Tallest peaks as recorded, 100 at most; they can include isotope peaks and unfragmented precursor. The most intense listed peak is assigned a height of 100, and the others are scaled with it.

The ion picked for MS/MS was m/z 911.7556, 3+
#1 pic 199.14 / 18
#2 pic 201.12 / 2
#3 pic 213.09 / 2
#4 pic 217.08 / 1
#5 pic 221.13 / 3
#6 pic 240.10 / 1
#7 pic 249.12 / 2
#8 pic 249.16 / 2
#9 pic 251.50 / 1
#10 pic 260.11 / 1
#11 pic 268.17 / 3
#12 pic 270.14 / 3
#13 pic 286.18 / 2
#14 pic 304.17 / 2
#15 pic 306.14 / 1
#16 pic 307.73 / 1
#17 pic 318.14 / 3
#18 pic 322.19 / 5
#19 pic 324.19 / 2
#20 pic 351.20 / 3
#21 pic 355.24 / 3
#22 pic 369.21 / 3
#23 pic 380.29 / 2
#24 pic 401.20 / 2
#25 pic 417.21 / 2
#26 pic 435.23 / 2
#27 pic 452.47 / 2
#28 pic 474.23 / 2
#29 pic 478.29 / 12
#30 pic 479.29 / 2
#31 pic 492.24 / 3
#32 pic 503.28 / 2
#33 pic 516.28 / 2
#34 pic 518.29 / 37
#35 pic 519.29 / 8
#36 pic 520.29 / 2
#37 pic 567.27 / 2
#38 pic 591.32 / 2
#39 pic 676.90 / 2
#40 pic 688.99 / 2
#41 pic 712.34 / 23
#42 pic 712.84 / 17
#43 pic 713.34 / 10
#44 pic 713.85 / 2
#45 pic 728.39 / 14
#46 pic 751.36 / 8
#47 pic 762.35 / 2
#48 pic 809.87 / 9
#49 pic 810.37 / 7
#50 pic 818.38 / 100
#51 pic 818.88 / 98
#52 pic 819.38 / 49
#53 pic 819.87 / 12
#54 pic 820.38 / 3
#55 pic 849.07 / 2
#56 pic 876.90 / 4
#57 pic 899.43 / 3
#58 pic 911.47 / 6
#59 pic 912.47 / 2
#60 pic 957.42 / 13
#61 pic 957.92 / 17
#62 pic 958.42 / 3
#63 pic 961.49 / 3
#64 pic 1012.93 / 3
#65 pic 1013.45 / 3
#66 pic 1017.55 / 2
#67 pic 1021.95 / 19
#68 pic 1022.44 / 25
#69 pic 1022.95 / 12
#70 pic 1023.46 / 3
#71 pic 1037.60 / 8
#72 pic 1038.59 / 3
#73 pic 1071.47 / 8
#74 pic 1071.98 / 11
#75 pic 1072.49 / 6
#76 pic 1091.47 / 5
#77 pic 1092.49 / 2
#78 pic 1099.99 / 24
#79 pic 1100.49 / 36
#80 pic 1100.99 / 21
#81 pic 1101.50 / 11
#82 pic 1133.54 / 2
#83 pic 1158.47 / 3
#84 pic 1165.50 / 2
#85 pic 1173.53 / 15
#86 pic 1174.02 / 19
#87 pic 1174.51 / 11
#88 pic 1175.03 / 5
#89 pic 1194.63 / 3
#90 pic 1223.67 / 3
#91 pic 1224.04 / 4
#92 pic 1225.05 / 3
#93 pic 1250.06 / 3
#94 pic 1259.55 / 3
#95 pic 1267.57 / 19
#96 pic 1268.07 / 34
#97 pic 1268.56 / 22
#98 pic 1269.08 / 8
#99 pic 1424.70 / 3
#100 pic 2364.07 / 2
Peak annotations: y2 (322.19), y3 (478.29), y10(2+) (712.34), y12(2+) (818.38), y14(2+) (957.42), y15(2+) (1021.95), y16(2+) (1071.47), y17(2+) (1099.99), y18(2+) (1173.53), y19(2+) (1224.04), y20(2+) (1267.57), b2 (199.14), b3 (286.18), b6 (591.32), y6-17 (899.43), y12-17(2+) (809.87), y15-18(2+) (1012.93), y17-17(2+) (1091.47), b3-18 (268.17), b4-18 (369.21), b5-18 (516.28), int(DP) (213.09), int(DT) (217.08), int(TF-28) (221.13), int(TF) (249.12), int(MQ) (260.11), int(FGV) (304.17), int(VSTF) (435.23), y3 iso1 (479.29), y10(2+) iso1 (712.84), y10(2+) iso2 (713.34), y10(2+) iso3 (713.85), y12-17(2+) iso1 (810.37), y12(2+) iso1 (818.88), y12(2+) iso2 (819.38), y14(2+) iso1 (957.92), y14(2+) iso2 (958.42), y15(2+) iso1 (1022.44), y15(2+) iso2 (1022.95), y16(2+) iso1 (1071.98), y16(2+) iso2 (1072.49), y17(2+) iso1 (1100.49), y17(2+) iso2 (1100.99), y17(2+) iso3 (1101.50), y20(2+) iso1 (1268.07)
Rank 1: VVSTFGVEYDPDTMQFHWDRFR selected as M+1, highly likely
Modifications: none
Chemical formula: C125H174N32O36S
Cleavages seen: 11 of 21
Species: Homo sapiens
Precursor neutral mass: 2732.245 Da (M+1 peak)
Order not shown by the fragments: Y9-D10, P11-D12, T13-D19, F21-R22

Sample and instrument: Sample origin: Homo sapiens. Recorded for this sample: strain: U2OS; treatment: hydroxyurea; time: 2 h; extract: His10-SUMO-2 conjugate purification (denaturing). Proteins were subjected to digestion with trypsin. Fragment ions were generated by HCD.